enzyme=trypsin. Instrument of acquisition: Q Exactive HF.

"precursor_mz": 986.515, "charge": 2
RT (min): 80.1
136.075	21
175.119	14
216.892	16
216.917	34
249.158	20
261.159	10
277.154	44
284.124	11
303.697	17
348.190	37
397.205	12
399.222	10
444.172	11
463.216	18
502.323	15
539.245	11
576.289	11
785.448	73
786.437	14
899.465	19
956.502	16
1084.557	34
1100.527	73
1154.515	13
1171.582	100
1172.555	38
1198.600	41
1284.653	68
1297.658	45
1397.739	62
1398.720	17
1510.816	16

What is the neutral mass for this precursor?
Take the m/z, subtract 1.00728, multiply what remains by 2, and you get 1971.015 Da.

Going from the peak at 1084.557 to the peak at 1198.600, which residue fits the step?
Observed 114.043, residue mass 114.043, matched to asparagine (N).

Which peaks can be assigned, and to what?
{"y4": 502.323, "y9": 956.502, "y11": 1084.557, "y12": 1198.600, "y13": 1297.658, "b2": 277.154, "b3": 348.190, "b13": 1284.653, "a2": 249.158, "internal PGE": 284.124, "internal PGEI": 397.205, "internal AVEV": 399.222, "internal YAVE": 463.216, "immonium Y": 136.075}

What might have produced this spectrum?
1. IYAVEVVNGAGNPGEIIEK (90%)